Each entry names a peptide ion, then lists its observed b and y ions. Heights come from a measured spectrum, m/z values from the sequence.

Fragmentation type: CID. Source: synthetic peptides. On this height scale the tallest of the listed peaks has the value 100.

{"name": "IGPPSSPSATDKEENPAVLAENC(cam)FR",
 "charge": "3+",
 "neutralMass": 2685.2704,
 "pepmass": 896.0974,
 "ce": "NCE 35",
 "data": [[268.166, 1, "b3"], [322.187, 1, "y2"], [365.218, 1, "b4"], [452.250, 1, "b5"], [455.216, 1, "y7(2+)"], [482.218, 2, "y3"], [504.750, 2, "y8(2+)"], [539.282, 5, "b6"], [540.269, 1, "y9(2+)"], [588.795, 10, "y10(2+)"], [596.261, 11, "y4"], [634.312, 1, "b13(2+)"], [636.335, 1, "b7"], [645.817, 3, "y11(2+)"], [698.833, 3, "b14(2+)"], [710.338, 1, "y12(2+)"], [723.367, 2, "b8"], [725.304, 19, "y5"], [755.855, 12, "b15(2+)"], [774.859, 3, "y13(2+)"], [794.404, 3, "b9"], [796.341, 39, "y6"], [804.381, 12, "b16(2+)"], [839.900, 100, "b17(2+)"], [889.434, 1, "b18(2+)"], [909.425, 38, "y7"], [945.976, 21, "b19(2+)"], [946.944, 7, "y16(2+)"], [981.494, 11, "b20(2+)"], [982.463, 4, "y17(2+)"], [1008.493, 17, "y8"], [1010.479, 5, "b11"], [1025.979, 2, "y18(2+)"], [1046.016, 8, "b21(2+)"], [1074.505, 36, "y19(2+)"], [1079.530, 5, "y9"], [1103.037, 1, "b22(2+)"], [1118.021, 9, "y20(2+)"], [1138.574, 1, "b12"], [1161.537, 7, "y21(2+)"], [1176.583, 18, "y10"], [1183.052, 1, "b23(2+)"], [1210.063, 42, "y22(2+)"], [1256.587, 3, "b24(2+)"], [1258.590, 6, "y23(2+)"], [1267.616, 1, "b13"], [1290.626, 4, "y11"], [1396.659, 3, "b14"], [1419.669, 2, "y12"], [1510.702, 6, "b15"], [1548.711, 1, "y13"], [1607.755, 1, "b16"], [1676.806, 1, "y14"], [1678.792, 1, "b17"], [1777.860, 1, "b18"], [1892.881, 1, "y16"]]}

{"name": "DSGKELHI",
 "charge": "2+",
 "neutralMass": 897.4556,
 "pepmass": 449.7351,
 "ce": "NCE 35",
 "data": [[132.102, 1, "y1"], [203.066, 7, "b2"], [256.147, 1, "y4(2+)"], [259.116, 1, "b5(2+)"], [260.088, 1, "b3"], [269.161, 16, "y2"], [320.195, 4, "y5(2+)"], [348.706, 26, "y6(2+)"], [382.245, 20, "y3"], [384.188, 94, "b7(2+)"], [388.183, 5, "b4"], [392.222, 100, "y7(2+)"], [511.287, 14, "y4"], [517.225, 15, "b5"], [630.309, 18, "b6"], [639.382, 5, "y5"], [696.404, 17, "y6"], [767.368, 14, "b7"], [783.436, 1, "y7"]]}

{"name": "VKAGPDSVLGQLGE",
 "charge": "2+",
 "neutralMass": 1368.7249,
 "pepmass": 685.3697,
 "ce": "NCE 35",
 "data": [[205.082, 6, "y2"], [228.171, 10, "b2"], [299.208, 16, "b3"], [318.166, 34, "y3"], [356.229, 8, "b4"], [446.225, 6, "y4"], [453.282, 1, "b5"], [462.761, 1, "b10(2+)"], [503.246, 38, "y5"], [526.790, 16, "b11(2+)"], [568.309, 24, "b6"], [583.332, 41, "b12(2+)"], [611.843, 12, "b13(2+)"], [616.330, 40, "y6"], [635.836, 5, "y13(2+)"], [655.341, 15, "b7"], [715.398, 8, "y7"], [754.409, 43, "b8"], [802.430, 13, "y8"], [867.493, 100, "b9"], [924.515, 21, "b10"], [1014.510, 10, "y10"], [1052.573, 73, "b11"], [1071.532, 12, "y11"], [1142.569, 40, "y12"], [1165.658, 15, "b12"], [1222.679, 4, "b13"], [1270.664, 1, "y13"]]}

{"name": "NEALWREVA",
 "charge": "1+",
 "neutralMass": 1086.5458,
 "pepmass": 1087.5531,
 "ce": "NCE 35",
 "data": [[315.130, 3, "b3"], [428.214, 5, "b4"], [474.267, 2, "y4"], [614.293, 4, "b5"], [660.346, 6, "y5"], [770.394, 22, "b6"], [773.430, 7, "y6"], [844.468, 100, "y7"], [899.437, 17, "b7"], [973.510, 4, "y8"], [998.505, 30, "b8"]]}

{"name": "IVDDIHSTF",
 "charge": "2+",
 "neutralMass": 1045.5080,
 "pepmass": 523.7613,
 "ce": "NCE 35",
 "data": [[166.086, 4, "y1"], [213.160, 25, "b2"], [246.116, 1, "y4(2+)"], [267.134, 1, "y2"], [302.658, 1, "y5(2+)"], [328.187, 4, "b3"], [347.182, 1, "b6(2+)"], [354.166, 1, "y3"], [360.172, 1, "y6(2+)"], [390.698, 1, "b7(2+)"], [417.685, 2, "y7(2+)"], [441.222, 11, "b8(2+)"], [443.214, 4, "b4"], [467.219, 2, "y8(2+)"], [491.225, 6, "y4"], [556.298, 2, "b5"], [604.309, 6, "y5"], [693.357, 4, "b6"], [719.336, 7, "y6"], [780.389, 1, "b7"], [834.363, 100, "y7"], [881.436, 13, "b8"], [933.431, 7, "y8"]]}

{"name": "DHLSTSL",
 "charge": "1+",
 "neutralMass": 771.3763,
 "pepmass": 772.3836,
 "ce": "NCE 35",
 "data": [[219.134, 1, "y2"], [253.093, 33, "b2"], [320.182, 5, "y3"], [366.177, 100, "b3"], [407.214, 1, "y4"], [453.209, 36, "b4"], [520.298, 19, "y5"], [554.257, 30, "b5"], [641.289, 62, "b6"], [657.357, 24, "y6"]]}

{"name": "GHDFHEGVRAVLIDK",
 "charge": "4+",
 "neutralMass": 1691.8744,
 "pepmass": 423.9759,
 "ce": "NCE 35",
 "data": [[147.113, 9, "y1"], [188.116, 1, "y3(2+)"], [195.088, 11, "b2"], [229.095, 4, "b4(2+)"], [262.140, 4, "y2"], [272.176, 1, "y7(3+)"], [294.192, 1, "y5(2+)"], [297.625, 21, "b5(2+)"], [305.199, 1, "y8(3+)"], [310.115, 23, "b3"], [324.206, 1, "y9(3+)"], [329.710, 1, "y6(2+)"], [345.830, 3, "b9(3+)"], [362.146, 16, "b6(2+)"], [367.221, 1, "y10(3+)"], [369.509, 2, "b10(3+)"], [375.224, 4, "y3"], [402.532, 14, "b11(3+)"], [412.907, 15, "y11(3+)"], [440.191, 14, "b8(2+)"], [440.227, 14, "b12(3+)"], [457.183, 4, "b4"], [457.295, 4, "y8(2+)"], [461.930, 100, "y12(3+)"], [477.921, 5, "b13(3+)"], [485.806, 40, "y9(2+)"], [488.308, 7, "y4"], [500.272, 62, "y13(3+)"], [516.264, 77, "b14(3+)"], [518.241, 2, "b9(2+)"], [545.958, 5, "y14(3+)"], [550.327, 59, "y10(2+)"], [553.760, 3, "b10(2+)"], [587.376, 2, "y5"], [594.242, 7, "b5"], [603.294, 18, "b11(2+)"], [618.857, 10, "y11(2+)"], [658.413, 1, "y6"], [659.836, 53, "b12(2+)"], [692.391, 1, "y12(2+)"], [716.378, 8, "b13(2+)"], [723.284, 1, "b6"], [780.306, 1, "b7"], [814.515, 1, "y7"], [818.434, 1, "y14(2+)"], [879.374, 1, "b8"], [913.583, 1, "y8"], [1099.647, 1, "y10"], [1106.513, 1, "b10"], [1205.581, 1, "b11"]]}

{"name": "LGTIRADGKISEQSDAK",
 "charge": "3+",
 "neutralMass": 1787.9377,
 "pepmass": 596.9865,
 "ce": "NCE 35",
 "data": [[171.113, 1, "b2"], [218.150, 11, "y2"], [271.176, 1, "b5(2+)"], [272.160, 1, "b3"], [333.177, 1, "y3"], [339.159, 2, "y6(2+)"], [364.208, 1, "b7(2+)"], [385.245, 1, "b4"], [392.719, 1, "b8(2+)"], [420.209, 2, "y4"], [439.217, 4, "y8(2+)"], [456.767, 5, "b9(2+)"], [503.264, 4, "y9(2+)"], [513.309, 17, "b10(2+)"], [531.775, 27, "y10(2+)"], [541.346, 4, "b5"], [548.267, 8, "y5"], [556.825, 4, "b11(2+)"], [589.288, 1, "y11(2+)"], [612.383, 3, "b6"], [621.346, 3, "b12(2+)"], [624.807, 1, "y12(2+)"], [677.310, 7, "y6"], [685.375, 3, "b13(2+)"], [702.857, 1, "y13(2+)"], [727.410, 30, "b7"], [759.400, 3, "y14(2+)"], [764.342, 32, "y7"], [784.431, 7, "b8"], [786.405, 100, "b15(2+)"], [809.923, 4, "y15(2+)"], [821.923, 3, "b16(2+)"], [838.434, 7, "y16(2+)"], [877.426, 13, "y8"], [912.526, 9, "b9"], [1005.521, 1, "y9"], [1025.610, 2, "b10"], [1062.543, 1, "y10"], [1112.642, 1, "b11"], [1177.570, 1, "y11"], [1241.685, 1, "b12"], [1248.607, 1, "y12"]]}

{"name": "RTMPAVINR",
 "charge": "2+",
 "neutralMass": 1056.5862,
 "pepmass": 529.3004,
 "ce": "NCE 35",
 "data": [[175.119, 61, "y1"], [243.628, 1, "b4(2+)"], [251.161, 2, "y4(2+)"], [258.156, 6, "b2"], [279.147, 1, "b5(2+)"], [289.162, 12, "y2"], [328.681, 5, "b6(2+)"], [335.206, 11, "y6(2+)"], [385.223, 26, "b7(2+)"], [389.197, 22, "b3"], [400.726, 5, "y7(2+)"], [402.246, 11, "y3"], [442.245, 6, "b8(2+)"], [451.250, 4, "y8(2+)"], [486.249, 13, "b4"], [501.314, 32, "y4"], [557.286, 25, "b5"], [572.352, 6, "y5"], [656.355, 100, "b6"], [669.404, 78, "y6"], [769.439, 60, "b7"], [800.445, 40, "y7"], [883.482, 87, "b8"], [901.492, 95, "y8"]]}

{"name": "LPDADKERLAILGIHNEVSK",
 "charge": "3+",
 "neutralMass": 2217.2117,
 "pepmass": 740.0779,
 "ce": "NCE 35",
 "data": [[211.144, 1, "b2"], [234.145, 6, "y2"], [320.669, 1, "b6(2+)"], [326.171, 7, "b3"], [333.213, 7, "y3"], [357.182, 14, "y6(2+)"], [385.190, 2, "b7(2+)"], [397.208, 5, "b4"], [413.725, 4, "y7(2+)"], [442.235, 9, "y8(2+)"], [462.256, 6, "y4"], [463.241, 8, "b8(2+)"], [498.777, 31, "y9(2+)"], [512.235, 18, "b5"], [519.783, 6, "b9(2+)"], [555.301, 59, "b10(2+)"], [555.319, 59, "y10(2+)"], [576.299, 30, "y5"], [611.843, 50, "b11(2+)"], [640.330, 22, "b6"], [647.380, 14, "y12(2+)"], [668.385, 82, "b12(2+)"], [696.896, 68, "b13(2+)"], [713.358, 74, "y6"], [725.430, 16, "y13(2+)"], [753.438, 25, "b14(2+)"], [769.373, 6, "b7"], [789.952, 20, "y14(2+)"], [821.967, 32, "b15(2+)"], [826.442, 22, "y7"], [853.999, 69, "y15(2+)"], [878.989, 15, "b16(2+)"], [883.463, 94, "y8"], [911.513, 29, "y16(2+)"], [925.474, 5, "b8"], [943.510, 39, "b17(2+)"], [947.031, 64, "y17(2+)"], [993.044, 81, "b18(2+)"], [996.547, 71, "y9"], [1004.545, 100, "y18(2+)"], [1036.560, 36, "b19(2+)"], [1038.558, 8, "b9"], [1053.071, 48, "y19(2+)"], [1109.595, 26, "b10"], [1109.631, 26, "y10"], [1180.668, 6, "y11"], [1222.679, 11, "b11"], [1293.753, 1, "y12"], [1335.763, 6, "b12"], [1392.785, 3, "b13"], [1449.854, 1, "y13"], [1505.869, 3, "b14"], [1578.896, 1, "y14"], [1822.018, 1, "y16"]]}

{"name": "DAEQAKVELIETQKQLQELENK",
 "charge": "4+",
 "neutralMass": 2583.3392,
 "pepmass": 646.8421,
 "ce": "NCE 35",
 "data": [[187.071, 1, "b2"], [252.145, 1, "y4(2+)"], [261.156, 3, "y2"], [316.114, 3, "b3"], [322.156, 1, "b6(2+)"], [371.690, 1, "b7(2+)"], [377.212, 1, "y9(3+)"], [380.695, 2, "y6(2+)"], [390.198, 4, "y3"], [419.898, 1, "y10(3+)"], [436.211, 5, "b8(2+)"], [437.237, 4, "y7(2+)"], [444.173, 2, "b4"], [453.581, 3, "y11(3+)"], [492.753, 16, "b9(2+)"], [496.595, 4, "y12(3+)"], [501.267, 2, "y8(2+)"], [503.282, 8, "y4"], [515.210, 7, "b5"], [528.614, 15, "b14(3+)"], [534.290, 6, "y13(3+)"], [549.295, 31, "b10(2+)"], [565.314, 14, "y9(2+)"], [571.300, 16, "b15(3+)"], [608.995, 12, "b16(3+)"], [613.817, 13, "b11(2+)"], [629.344, 13, "y10(2+)"], [632.325, 20, "y5"], [643.305, 1, "b6"], [664.341, 8, "b12(2+)"], [679.867, 67, "y11(2+)"], [690.720, 5, "y17(3+)"], [694.695, 8, "b18(3+)"], [714.399, 11, "y18(3+)"], [728.370, 6, "b13(2+)"], [742.373, 14, "b7"], [744.389, 100, "y12(2+)"], [757.085, 17, "y19(3+)"], [760.384, 16, "y6"], [775.404, 6, "b20(3+)"], [792.417, 15, "b14(2+)"], [800.099, 22, "y20(3+)"], [800.931, 42, "y13(2+)"], [813.419, 3, "b21(3+)"], [823.778, 1, "y21(3+)"], [856.447, 42, "b15(2+)"], [857.473, 27, "y14(2+)"], [871.416, 10, "b8"], [873.468, 4, "y7"], [912.989, 13, "b16(2+)"], [921.994, 4, "y15(2+)"], [971.528, 1, "y16(2+)"], [977.018, 5, "b17(2+)"], [984.500, 26, "b9"], [1001.526, 1, "y8"], [1035.576, 1, "y17(2+)"], [1041.539, 6, "b18(2+)"], [1097.584, 6, "b10"], [1129.621, 1, "y9"], [1162.603, 1, "b20(2+)"], [1199.645, 1, "y20(2+)"], [1219.624, 1, "b21(2+)"], [1226.626, 1, "b11"], [1327.674, 1, "b12"], [1358.727, 1, "y11"], [1455.733, 1, "b13"], [1583.828, 1, "b14"]]}

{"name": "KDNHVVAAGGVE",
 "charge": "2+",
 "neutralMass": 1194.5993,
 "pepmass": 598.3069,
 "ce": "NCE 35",
 "data": [[244.129, 1, "b2"], [247.129, 7, "y2"], [304.150, 1, "y3"], [358.172, 1, "b3"], [361.172, 5, "y4"], [382.706, 1, "b7(2+)"], [418.225, 2, "b8(2+)"], [432.209, 10, "y5"], [446.735, 2, "b9(2+)"], [475.246, 29, "b10(2+)"], [495.231, 7, "b4"], [503.246, 23, "y6"], [524.780, 100, "b11(2+)"], [534.259, 3, "y11(2+)"], [594.299, 1, "b5"], [602.314, 1, "y7"], [693.368, 39, "b6"], [701.383, 4, "y8"], [764.405, 20, "b7"], [835.442, 31, "b8"], [838.442, 2, "y9"], [892.464, 7, "b9"], [949.485, 17, "b10"], [952.485, 4, "y10"], [1048.553, 9, "b11"], [1067.512, 5, "y11"]]}

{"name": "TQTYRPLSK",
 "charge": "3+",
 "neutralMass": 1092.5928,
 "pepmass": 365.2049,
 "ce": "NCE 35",
 "data": [[117.576, 1, "y2(2+)"], [147.113, 4, "y1"], [174.118, 1, "y3(2+)"], [222.644, 3, "y4(2+)"], [230.114, 100, "b2"], [234.145, 4, "y2"], [300.695, 1, "y5(2+)"], [325.666, 39, "b5(2+)"], [331.161, 10, "b3"], [374.193, 1, "b6(2+)"], [382.227, 50, "y6(2+)"], [430.735, 2, "b7(2+)"], [444.282, 22, "y4"], [474.251, 28, "b8(2+)"], [494.225, 1, "b4"], [496.780, 38, "y8(2+)"], [600.383, 3, "y5"], [650.326, 1, "b5"], [747.378, 1, "b6"], [763.446, 1, "y6"], [860.462, 1, "b7"], [864.494, 1, "y7"]]}

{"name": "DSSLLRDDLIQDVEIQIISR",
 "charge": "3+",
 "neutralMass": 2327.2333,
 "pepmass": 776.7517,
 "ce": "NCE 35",
 "data": [[262.151, 44, "y2"], [290.098, 1, "b3"], [308.692, 1, "y5(2+)"], [336.687, 1, "b6(2+)"], [365.235, 2, "y6(2+)"], [375.235, 33, "y3"], [394.201, 1, "b7(2+)"], [403.182, 1, "b4"], [429.756, 3, "y7(2+)"], [479.290, 3, "y8(2+)"], [488.319, 51, "y4"], [508.256, 7, "b9(2+)"], [516.266, 3, "b5"], [536.803, 3, "y9(2+)"], [564.798, 13, "b10(2+)"], [600.833, 33, "y10(2+)"], [616.378, 66, "y5"], [628.828, 13, "b11(2+)"], [657.375, 8, "y11(2+)"], [672.367, 10, "b6"], [686.341, 66, "b12(2+)"], [729.462, 61, "y6"], [735.875, 46, "b13(2+)"], [787.394, 4, "b7"], [800.397, 65, "b14(2+)"], [828.944, 2, "y14(2+)"], [856.939, 30, "b15(2+)"], [858.504, 100, "y7"], [902.421, 5, "b8"], [906.994, 2, "y15(2+)"], [957.573, 17, "y8"], [963.536, 12, "y16(2+)"], [1015.505, 32, "b9"], [1020.078, 14, "y17(2+)"], [1063.594, 5, "y18(2+)"], [1072.600, 31, "y9"], [1107.110, 1, "y19(2+)"], [1128.589, 53, "b10"], [1200.658, 18, "y10"], [1256.648, 8, "b11"], [1313.742, 1, "y11"], [1371.675, 5, "b12"], [1426.826, 1, "y12"], [1470.743, 4, "b13"], [1541.853, 1, "y13"], [1599.786, 2, "b14"], [1712.870, 2, "b15"], [1812.981, 1, "y15"], [1840.929, 1, "b16"]]}